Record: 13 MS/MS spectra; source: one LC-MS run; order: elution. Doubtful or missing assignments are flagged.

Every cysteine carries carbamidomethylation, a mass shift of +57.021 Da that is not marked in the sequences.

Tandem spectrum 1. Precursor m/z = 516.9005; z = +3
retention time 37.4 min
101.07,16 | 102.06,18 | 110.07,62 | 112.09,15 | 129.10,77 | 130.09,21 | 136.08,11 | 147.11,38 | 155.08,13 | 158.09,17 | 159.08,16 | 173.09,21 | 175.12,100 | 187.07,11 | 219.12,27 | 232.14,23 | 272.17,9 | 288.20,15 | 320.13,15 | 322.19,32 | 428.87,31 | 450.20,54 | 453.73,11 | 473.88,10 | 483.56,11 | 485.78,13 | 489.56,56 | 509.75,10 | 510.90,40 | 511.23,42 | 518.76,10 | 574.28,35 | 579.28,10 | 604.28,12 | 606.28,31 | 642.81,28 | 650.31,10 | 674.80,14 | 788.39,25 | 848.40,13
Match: EAHEREM(+15.99)AEQFR
Reliability: high
Bonds covered: 7 of 11
Peak annotations: 101.07 imm(Q), 102.06 a1, 110.07 imm(H), 112.09 imm(R-NH3), 158.09 y1-NH3, 173.09 a2, 175.12 y1, 320.13 b3-H2O, 322.19 y2, 450.20 y10(3+), 473.88 y11(3+), 510.90 p-H2O(3+), 511.23 p-NH3(3+), 574.28 y9-CH4SO(2+), 579.28 y4, 606.28 y9(2+), 642.81 y10-CH4SO(2+), 650.31 y5, 674.80 y10(2+)

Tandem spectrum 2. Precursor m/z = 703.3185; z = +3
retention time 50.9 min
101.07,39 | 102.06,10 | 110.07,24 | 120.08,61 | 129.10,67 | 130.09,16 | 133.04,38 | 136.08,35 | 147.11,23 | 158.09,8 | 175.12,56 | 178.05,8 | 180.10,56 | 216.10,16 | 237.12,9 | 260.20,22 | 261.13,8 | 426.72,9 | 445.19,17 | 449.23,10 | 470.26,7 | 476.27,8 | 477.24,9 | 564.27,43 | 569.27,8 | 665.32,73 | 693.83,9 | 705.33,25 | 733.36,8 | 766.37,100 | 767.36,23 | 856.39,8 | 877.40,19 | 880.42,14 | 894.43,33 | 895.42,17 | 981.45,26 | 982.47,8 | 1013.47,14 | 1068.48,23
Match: LM(+15.99)DKQTFCSSQTTSNTSR
Reliability: high
Bonds covered: 11 of 17
Peak annotations: 101.07 imm(Q), 120.08 imm(F), 133.04 imm(C(cam)), 158.09 y1-NH3, 175.12 y1, 216.10 internal SQ, 261.13 b2, 477.24 y4, 564.27 y5, 665.32 y6, 733.36 b6, 766.37 y7, 877.40 y8-NH3, 880.42 b7, 894.43 y8, 981.45 y9, 1068.48 y10

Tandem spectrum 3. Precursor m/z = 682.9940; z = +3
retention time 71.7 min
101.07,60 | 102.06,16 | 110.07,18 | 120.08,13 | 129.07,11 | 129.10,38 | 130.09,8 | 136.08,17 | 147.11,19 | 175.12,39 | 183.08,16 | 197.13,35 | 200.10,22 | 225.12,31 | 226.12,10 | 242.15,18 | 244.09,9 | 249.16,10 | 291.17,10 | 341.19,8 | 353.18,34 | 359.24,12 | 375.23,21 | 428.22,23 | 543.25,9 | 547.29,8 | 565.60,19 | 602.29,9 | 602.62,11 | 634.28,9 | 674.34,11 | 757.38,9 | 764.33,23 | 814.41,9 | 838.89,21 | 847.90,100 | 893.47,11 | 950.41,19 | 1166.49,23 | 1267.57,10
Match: (-17.03)-QLQPSRPGPGECTLDHGSK
Reliability: fairly high
Bonds covered: 7 of 18
Peak annotations: 101.07 imm(Q), 102.06 imm(E), 110.07 imm(H), 129.10 y1-H2O, 130.09 y1-NH3, 147.11 y1, 197.13 a2, 225.12 b2, 291.17 y3, 341.19 internal PSR, 353.18 b3, 428.22 y4, 543.25 y5, 565.60 y16(3+), 757.38 y7, 838.89 y16-H2O(2+), 847.90 y16(2+)

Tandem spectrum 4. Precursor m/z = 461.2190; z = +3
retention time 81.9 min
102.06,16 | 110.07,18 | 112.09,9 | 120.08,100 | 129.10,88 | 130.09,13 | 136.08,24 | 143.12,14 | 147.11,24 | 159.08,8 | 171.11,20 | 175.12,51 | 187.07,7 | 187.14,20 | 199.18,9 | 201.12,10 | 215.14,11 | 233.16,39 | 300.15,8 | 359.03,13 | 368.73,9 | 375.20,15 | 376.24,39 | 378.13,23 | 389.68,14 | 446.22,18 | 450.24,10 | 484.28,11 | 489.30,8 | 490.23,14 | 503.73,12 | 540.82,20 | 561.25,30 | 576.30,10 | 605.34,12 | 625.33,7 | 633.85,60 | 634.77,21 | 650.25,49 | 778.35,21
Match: LFDDLKCDAER
Reliability: high
Bonds covered: 8 of 10
Peak annotations: 102.06 imm(E), 112.09 imm(R-NH3), 120.08 imm(F), 159.08 internal DA-CO, 175.12 y1, 187.07 internal DA, 233.16 a2, 375.20 y3, 378.13 internal FDD, 389.68 y6(2+), 446.22 y7(2+), 490.23 y4, 503.73 y8(2+), 561.25 y9(2+), 650.25 y5, 778.35 y6

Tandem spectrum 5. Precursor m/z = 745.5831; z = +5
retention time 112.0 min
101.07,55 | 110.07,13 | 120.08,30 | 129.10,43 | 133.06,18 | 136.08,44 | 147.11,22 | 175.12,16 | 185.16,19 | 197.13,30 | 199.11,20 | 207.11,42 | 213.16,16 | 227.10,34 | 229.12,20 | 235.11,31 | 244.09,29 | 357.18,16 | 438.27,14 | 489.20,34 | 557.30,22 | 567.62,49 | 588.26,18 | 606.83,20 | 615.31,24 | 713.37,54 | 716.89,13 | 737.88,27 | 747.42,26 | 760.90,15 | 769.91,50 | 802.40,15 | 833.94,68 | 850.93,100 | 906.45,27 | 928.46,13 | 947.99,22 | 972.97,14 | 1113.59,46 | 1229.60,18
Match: AYLGPHPASPHTPVIQIDQPEFDVPLKQDQEQK isolated at M+1
Reliability: fairly high
Bonds covered: 12 of 32
Peak annotations: 101.07 imm(Q), 110.07 imm(H), 120.08 imm(F), 129.10 y1-H2O, 136.08 imm(Y), 147.11 y1, 185.16 internal VI-CO, 197.13 internal PV, 199.11 internal TP, 207.11 a2, 213.16 internal VI, 227.10 internal PE, 229.12 internal ID, 235.11 b2, 244.09 internal DQ, 357.18 internal QID, 438.27 internal PVIQ, 489.20 internal PEFD, 557.30 y9(2+), 567.62 y14(3+), 588.26 internal PEFDV, 606.83 y10(2+), 615.31 b12(2+), 713.37 b14(2+), 737.88 y12(2+), 760.90 b15-H2O(2+), 769.91 b15(2+), 802.40 y13(2+), 833.94 b16(2+), 850.93 y14(2+), 906.45 y15-NH3(2+), 947.99 b18(2+), 1113.59 y9, 1229.60 b12

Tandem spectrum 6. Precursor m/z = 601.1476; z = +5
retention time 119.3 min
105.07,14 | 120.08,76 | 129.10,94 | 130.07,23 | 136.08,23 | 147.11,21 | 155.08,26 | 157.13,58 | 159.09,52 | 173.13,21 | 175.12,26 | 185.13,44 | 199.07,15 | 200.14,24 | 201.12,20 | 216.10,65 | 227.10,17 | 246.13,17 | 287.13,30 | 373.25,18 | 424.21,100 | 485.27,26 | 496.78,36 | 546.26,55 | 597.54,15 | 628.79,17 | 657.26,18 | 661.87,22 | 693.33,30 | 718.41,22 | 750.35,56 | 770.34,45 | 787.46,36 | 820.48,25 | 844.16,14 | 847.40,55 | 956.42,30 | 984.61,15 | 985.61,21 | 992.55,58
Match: LATNAAVTVLRVDQIIMAKPAGGPKPPSGK isolated at M+1
Reliability: fairly high
Bonds covered: 9 of 29
Peak annotations: 129.10 y1-H2O, 147.11 y1, 157.13 a2, 185.13 b2, 287.13 internal ATN, 485.27 y5, 496.78 y11(2+), 597.54 p-NH3(5+), 661.87 y14(2+), 718.41 y15(2+), 787.46 y23(3+), 820.48 y24(3+), 844.16 y25(3+), 992.55 y11

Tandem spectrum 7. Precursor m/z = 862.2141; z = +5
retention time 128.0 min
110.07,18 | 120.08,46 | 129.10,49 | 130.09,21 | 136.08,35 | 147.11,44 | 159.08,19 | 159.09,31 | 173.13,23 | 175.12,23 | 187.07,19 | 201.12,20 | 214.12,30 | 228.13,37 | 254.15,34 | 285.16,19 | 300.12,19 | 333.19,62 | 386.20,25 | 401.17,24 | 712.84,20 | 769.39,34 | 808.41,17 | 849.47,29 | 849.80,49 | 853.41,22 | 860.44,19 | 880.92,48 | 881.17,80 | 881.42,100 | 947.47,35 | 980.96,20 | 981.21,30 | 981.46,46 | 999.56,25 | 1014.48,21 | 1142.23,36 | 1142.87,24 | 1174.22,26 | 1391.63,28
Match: ASLNPSDTPPSVVN(+0.98)EDFLHDLKETNISYSQEADDRVFR
Reliability: very low
Competing matches: ASLNPSDTPPSVVNEDFLHDLKETN(+0.98)ISYSQEADDRVFR (very low); ASLNPSDTPPSVVNEDFLHDLKETNISYSQ(+0.98)EADDRVFR (very low)
Peak annotations for the leading candidate: 110.07 imm(H), 120.08 imm(F), 136.08 imm(Y), 159.08 b2, 175.12 y1, 254.15 b3-H2O, 386.20 b4, 860.44 y7-H2O, 1142.23 y29(3+)

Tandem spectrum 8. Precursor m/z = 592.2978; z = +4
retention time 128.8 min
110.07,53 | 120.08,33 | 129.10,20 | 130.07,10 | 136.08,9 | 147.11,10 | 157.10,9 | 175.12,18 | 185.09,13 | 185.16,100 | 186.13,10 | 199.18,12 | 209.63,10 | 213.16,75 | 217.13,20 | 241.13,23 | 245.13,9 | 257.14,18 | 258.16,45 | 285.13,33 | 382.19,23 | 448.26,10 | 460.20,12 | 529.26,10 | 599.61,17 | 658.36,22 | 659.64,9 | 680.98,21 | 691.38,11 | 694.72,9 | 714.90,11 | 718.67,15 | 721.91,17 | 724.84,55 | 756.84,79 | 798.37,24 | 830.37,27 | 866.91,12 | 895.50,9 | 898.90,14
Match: VLLPFHFPGSFVEEM(+15.99)SDSRR
Reliability: fairly high
Bonds covered: 7 of 19
Peak annotations: 110.07 imm(H), 120.08 imm(F), 175.12 y1, 185.16 a2, 209.63 y3(2+), 213.16 b2, 217.13 internal PF-CO, 245.13 internal PF, 257.14 internal FH-CO, 285.13 internal FH, 382.19 internal PFH, 529.26 internal PFHF, 599.61 y15(3+), 680.98 y17(3+), 718.67 y18(3+), 724.84 y13-CH4SO(2+), 756.84 y13(2+), 798.37 y14-CH4SO(2+), 830.37 y14(2+), 866.91 y15-CH4SO(2+), 898.90 y15(2+)

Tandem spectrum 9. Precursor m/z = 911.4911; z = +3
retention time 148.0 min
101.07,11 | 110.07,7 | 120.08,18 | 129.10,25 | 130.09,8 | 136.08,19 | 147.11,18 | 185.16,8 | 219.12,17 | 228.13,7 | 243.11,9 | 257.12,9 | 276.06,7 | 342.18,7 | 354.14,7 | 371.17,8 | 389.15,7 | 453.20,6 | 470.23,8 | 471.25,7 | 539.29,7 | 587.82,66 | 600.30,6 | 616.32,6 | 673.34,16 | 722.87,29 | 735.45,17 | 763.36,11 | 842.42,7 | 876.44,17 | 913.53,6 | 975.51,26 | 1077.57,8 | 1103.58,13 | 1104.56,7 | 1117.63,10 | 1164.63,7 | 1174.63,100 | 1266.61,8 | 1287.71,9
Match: KDQVEYLVQQNVIPPFCNLLSVK isolated at M+1
Reliability: fairly high
Bonds covered: 12 of 22
Peak annotations: 101.07 imm(Q), 120.08 imm(F), 129.10 y1-H2O, 130.09 y1-NH3, 136.08 imm(Y), 147.11 y1, 228.13 internal QV, 243.11 internal QN, 257.12 internal QQ, 342.18 internal QNV, 371.17 internal QQN, 470.23 internal VQQN, 471.25 b4, 539.29 y9(2+), 587.82 y10(2+), 600.30 b5, 616.32 b10(2+), 673.34 b11(2+), 722.87 b12(2+), 763.36 b6, 876.44 b7, 975.51 b8, 1077.57 y9, 1103.58 b9, 1174.63 y10, 1287.71 y11

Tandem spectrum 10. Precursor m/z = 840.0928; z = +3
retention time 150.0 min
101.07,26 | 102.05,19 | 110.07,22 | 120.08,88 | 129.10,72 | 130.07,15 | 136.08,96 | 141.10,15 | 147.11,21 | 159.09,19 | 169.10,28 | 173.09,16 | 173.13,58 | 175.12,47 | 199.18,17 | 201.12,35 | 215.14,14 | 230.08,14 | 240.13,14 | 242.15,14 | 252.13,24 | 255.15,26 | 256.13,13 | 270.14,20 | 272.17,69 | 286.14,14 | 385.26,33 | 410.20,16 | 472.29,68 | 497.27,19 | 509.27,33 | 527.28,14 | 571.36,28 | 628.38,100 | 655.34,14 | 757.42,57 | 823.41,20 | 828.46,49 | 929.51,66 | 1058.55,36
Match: ASPATVQWLLDNYETAEGVSLPR isolated at M+1
Reliability: fairly high
Bonds covered: 13 of 22
Peak annotations: 101.07 imm(Q), 102.05 imm(E), 136.08 imm(Y), 141.10 internal PA-CO, 159.09 imm(W), 169.10 internal PA, 173.09 internal AT, 173.13 internal TV-CO, 175.12 y1, 201.12 internal TV, 230.08 internal DN, 252.13 internal PAT-H2O, 255.15 y2-NH3, 256.13 b3, 270.14 internal PAT, 272.17 y2, 286.14 internal EGV, 385.26 y3, 410.20 b5-H2O, 472.29 y4, 497.27 internal PATVQ, 509.27 b6-H2O, 527.28 b6, 571.36 y5, 628.38 y6, 655.34 b7, 757.42 y7, 823.41 b8-H2O, 828.46 y8, 929.51 y9, 1058.55 y10

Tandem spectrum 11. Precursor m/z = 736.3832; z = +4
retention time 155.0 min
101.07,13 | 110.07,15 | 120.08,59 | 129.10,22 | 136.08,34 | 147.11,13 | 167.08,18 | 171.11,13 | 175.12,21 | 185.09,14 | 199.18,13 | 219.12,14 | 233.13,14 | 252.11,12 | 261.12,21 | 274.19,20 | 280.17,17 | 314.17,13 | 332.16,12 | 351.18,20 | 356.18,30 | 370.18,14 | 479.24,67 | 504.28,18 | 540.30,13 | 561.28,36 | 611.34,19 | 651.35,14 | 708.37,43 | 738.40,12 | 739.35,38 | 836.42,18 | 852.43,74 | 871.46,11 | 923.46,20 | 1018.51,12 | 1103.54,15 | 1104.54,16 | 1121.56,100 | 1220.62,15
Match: NHVQPYIPSILEALM(+15.99)VPTSQGFTEVR
Reliability: high
Bonds covered: 14 of 25
Peak annotations: 101.07 imm(Q), 110.07 imm(H), 120.08 imm(F), 136.08 imm(Y), 167.08 internal PS-H2O, 175.12 y1, 185.09 internal PS, 233.13 internal PY-CO, 252.11 b2, 261.12 internal PY, 274.19 y2, 314.17 internal LEA, 332.16 internal ALM(+15.99), 351.18 b3, 370.18 b6(2+), 479.24 b4, 504.28 y4, 540.30 internal PSILE, 561.28 y10(2+), 611.34 internal PSILEA, 651.35 y5, 708.37 y6, 739.35 b6, 836.42 y7, 852.43 b7, 923.46 y8, 1018.51 b9-H2O, 1103.54 y10-H2O, 1104.54 y10-H2O isotope, 1121.56 y10, 1220.62 y11

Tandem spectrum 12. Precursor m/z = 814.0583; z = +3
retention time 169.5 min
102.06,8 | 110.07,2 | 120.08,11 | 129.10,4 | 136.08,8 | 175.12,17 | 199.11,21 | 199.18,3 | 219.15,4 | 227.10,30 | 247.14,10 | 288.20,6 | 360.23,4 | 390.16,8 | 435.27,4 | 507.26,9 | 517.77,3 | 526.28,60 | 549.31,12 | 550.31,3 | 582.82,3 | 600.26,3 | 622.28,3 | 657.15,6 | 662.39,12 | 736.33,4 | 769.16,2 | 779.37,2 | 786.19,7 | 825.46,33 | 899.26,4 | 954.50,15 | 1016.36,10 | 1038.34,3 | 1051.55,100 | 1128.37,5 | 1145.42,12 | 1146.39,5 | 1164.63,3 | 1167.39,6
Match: (+43.01)-DLIMDNCEELIPEYLNFIR
Reliability: high
Bonds covered: 9 of 18
Peak annotations: 102.06 imm(E), 120.08 imm(F), 136.08 imm(Y), 175.12 y1, 199.11 internal PE-CO, 227.10 internal PE, 288.20 y2, 390.16 internal PEY, 435.27 y3, 517.77 y8-NH3(2+), 526.28 y8(2+), 549.31 y4, 582.82 y9(2+), 662.39 y5, 825.46 y6, 954.50 y7, 1051.55 y8, 1145.42 b9-H2O, 1146.39 b9-NH3, 1164.63 y9

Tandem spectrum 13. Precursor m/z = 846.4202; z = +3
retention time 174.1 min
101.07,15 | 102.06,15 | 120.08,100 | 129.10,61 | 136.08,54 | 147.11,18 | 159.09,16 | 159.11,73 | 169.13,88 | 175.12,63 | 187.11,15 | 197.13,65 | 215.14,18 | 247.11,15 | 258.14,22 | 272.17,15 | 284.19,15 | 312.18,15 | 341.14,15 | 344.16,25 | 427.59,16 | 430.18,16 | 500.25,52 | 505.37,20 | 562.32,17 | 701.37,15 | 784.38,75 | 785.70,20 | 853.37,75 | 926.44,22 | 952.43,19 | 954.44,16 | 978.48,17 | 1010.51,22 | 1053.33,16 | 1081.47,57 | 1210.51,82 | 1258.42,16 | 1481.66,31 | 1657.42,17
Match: SVPVM(+15.99)GVSVALGTIEEVCSFFHR
Reliability: fairly high
Bonds covered: 9 of 22
Peak annotations: 102.06 imm(E), 120.08 imm(F), 159.11 a2, 169.13 internal VP-CO, 175.12 y1, 187.11 b2, 197.13 internal VP, 247.11 internal VM(+15.99), 284.19 internal VAL, 312.18 y2, 344.16 internal PVM(+15.99), 500.25 internal PVM(+15.99)GV, 784.38 y21(3+), 853.37 y6, 926.44 y16(2+), 952.43 y7, 1081.47 y8, 1210.51 y9, 1481.66 y12

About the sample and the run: Organism(s): Homo sapiens. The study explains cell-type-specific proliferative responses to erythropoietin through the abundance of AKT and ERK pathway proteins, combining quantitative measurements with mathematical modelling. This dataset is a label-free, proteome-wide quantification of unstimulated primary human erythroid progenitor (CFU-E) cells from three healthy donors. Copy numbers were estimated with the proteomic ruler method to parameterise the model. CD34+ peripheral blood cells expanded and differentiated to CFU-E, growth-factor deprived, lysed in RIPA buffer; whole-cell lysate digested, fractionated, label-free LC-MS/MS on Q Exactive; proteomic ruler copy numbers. Sample conditions: strain: primary erythroid progenitor (CFU-E) cells; material: whole cell lysate; clinical group: healthy donor; treatment: unstimulated, growth factor deprived; method: label-free LC-MS/MS, Q Exactive. Enzyme: trypsin. Fragmented using HCD.